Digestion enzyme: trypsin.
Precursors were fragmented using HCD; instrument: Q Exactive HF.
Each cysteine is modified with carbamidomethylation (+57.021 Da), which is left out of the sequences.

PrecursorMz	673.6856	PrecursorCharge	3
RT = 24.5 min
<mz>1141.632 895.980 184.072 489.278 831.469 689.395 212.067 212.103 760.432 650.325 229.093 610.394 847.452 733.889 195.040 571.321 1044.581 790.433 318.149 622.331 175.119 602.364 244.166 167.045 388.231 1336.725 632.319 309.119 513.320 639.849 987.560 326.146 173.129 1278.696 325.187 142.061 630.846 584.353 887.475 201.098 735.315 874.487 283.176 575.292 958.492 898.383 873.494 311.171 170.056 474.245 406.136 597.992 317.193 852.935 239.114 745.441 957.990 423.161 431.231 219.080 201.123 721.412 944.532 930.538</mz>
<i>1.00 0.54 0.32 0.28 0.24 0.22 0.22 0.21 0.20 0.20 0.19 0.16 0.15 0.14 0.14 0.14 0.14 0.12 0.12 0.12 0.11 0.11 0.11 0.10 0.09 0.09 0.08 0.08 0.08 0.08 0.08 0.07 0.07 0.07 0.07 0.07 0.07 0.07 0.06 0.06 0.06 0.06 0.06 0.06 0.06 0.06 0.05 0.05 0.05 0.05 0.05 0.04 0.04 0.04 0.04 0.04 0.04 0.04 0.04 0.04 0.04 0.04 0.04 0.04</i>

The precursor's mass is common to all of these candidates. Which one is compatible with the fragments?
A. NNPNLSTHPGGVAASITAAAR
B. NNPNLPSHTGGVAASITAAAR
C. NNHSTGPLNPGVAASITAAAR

Result: A, NNPNLSTHPGGVAASITAAAR.

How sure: confident, 99%
Marked peaks:
ion	m/z
internal-LS-CO	173.13
y1	175.12
a2	201.10
internal-LS	201.12
b2-NH3	212.07
internal-NP	212.10
b2	229.09
internal-TH	239.11
b3-NH3	309.12
internal-PGGV	311.17
y3	317.19
internal-PNL	325.19
b3	326.15
y4	388.23
b4-NH3	423.16
y5	489.28
y13(2+)	571.32
y6-H2O	584.35
y6	602.36
y14-H2O(2+)	630.85
y14(2+)	639.85
internal-PNLSTH	650.33
y7	689.40
y16(2+)	733.89
y8	760.43
y17(2+)	790.43
y9	831.47
y18(2+)	847.45
y19-NH3(2+)	887.48
y19(2+)	895.98
y10	930.54
y11	987.56
y12	1044.58
y13	1141.63
y14	1278.70